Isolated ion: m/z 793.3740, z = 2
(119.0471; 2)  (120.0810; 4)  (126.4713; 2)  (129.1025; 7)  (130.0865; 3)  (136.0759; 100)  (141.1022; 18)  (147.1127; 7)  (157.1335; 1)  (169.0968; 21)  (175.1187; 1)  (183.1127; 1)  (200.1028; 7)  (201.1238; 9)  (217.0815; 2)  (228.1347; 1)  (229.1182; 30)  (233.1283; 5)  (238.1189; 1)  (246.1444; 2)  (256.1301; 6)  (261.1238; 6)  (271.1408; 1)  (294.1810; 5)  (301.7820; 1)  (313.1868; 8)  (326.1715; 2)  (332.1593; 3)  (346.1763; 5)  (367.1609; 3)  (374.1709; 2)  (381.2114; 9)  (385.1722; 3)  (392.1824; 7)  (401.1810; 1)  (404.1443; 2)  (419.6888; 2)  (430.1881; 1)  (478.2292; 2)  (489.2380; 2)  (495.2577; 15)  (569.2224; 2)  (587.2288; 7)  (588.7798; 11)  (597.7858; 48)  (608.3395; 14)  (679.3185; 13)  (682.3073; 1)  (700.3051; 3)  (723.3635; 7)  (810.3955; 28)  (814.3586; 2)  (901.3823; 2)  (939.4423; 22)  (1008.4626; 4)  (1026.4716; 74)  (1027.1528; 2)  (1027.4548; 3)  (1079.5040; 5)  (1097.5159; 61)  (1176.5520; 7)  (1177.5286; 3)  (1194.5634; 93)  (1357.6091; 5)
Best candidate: LDYPASESDINSFK
Estimated confidence: secure
Close rivals: none close
Mods: none
Monoisotopic mass: 1584.7308 Da
Bond coverage: 12 of 13
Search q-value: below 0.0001
Source protein: SWR1-complex protein 4 (SMACR_06178, A0A8S8ZZ19)
Protein positions: 300-313
Residues the ladder does not order: L1-D2
Annotated peaks: {"120.0810": "F immonium", "129.1025": "y1-H2O", "130.0865": "y1-NH3", "136.0759": "Y immonium", "141.1022": "PA-CO internal", "147.1127": "y1", "169.0968": "PA internal", "201.1238": "a2", "217.0815": "SE internal", "228.1347": "IN internal", "229.1182": "b2", "233.1283": "YP-CO internal", "238.1189": "PAS-H2O internal", "256.1301": "PAS internal", "261.1238": "YP internal", "294.1810": "y2", "332.1593": "YPA internal", "374.1709": "b3-H2O", "381.2114": "y3", "385.1722": "PASE internal", "392.1824": "b3", "478.2292": "y4-NH3", "489.2380": "b4", "495.2577": "y4", "587.2288": "PASESD internal", "588.7798": "y11-H2O^2+", "597.7858": "y11^2+", "608.3395": "y5", "679.3185": "y12^2+", "723.3635": "y6", "810.3955": "y7", "939.4423": "y8", "1008.4626": "y9-H2O", "1026.4716": "y9", "1079.5040": "y10-H2O", "1097.5159": "y10", "1176.5520": "y11-H2O", "1177.5286": "y11-NH3", "1194.5634": "y11", "1357.6091": "y12"}

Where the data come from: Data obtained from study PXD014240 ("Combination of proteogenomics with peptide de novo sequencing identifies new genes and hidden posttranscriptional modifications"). Biological source: Sordaria macrospora. Cleaved with trypsin.